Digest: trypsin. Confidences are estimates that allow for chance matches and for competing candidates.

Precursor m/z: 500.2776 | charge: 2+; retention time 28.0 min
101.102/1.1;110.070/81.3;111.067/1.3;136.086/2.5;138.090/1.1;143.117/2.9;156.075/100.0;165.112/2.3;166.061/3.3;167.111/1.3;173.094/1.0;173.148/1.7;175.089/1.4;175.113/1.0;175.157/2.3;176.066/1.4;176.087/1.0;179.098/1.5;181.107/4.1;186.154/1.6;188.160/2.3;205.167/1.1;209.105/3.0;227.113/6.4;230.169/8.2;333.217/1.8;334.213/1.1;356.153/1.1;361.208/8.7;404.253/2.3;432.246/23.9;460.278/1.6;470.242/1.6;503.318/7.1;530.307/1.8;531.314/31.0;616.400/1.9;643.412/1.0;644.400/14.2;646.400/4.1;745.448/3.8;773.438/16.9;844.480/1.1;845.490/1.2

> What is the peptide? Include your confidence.
(+229.16)-MAVIEAH, probability 0.98

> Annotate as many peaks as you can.
156.075: y1+; 227.113: y2+; 356.153: y3+; 361.208: b1+; 432.246: b2+; 531.314: b3+; 644.400: b4+; 773.438: b5+; 844.480: b6+; 209.105: y2-H2O+; 333.217: a1+; 404.253: a2+; 503.318: a3+; 616.400: a4+; 745.448: a5+; 110.070: Imm-H; 230.169: intact tag

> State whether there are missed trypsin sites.
No.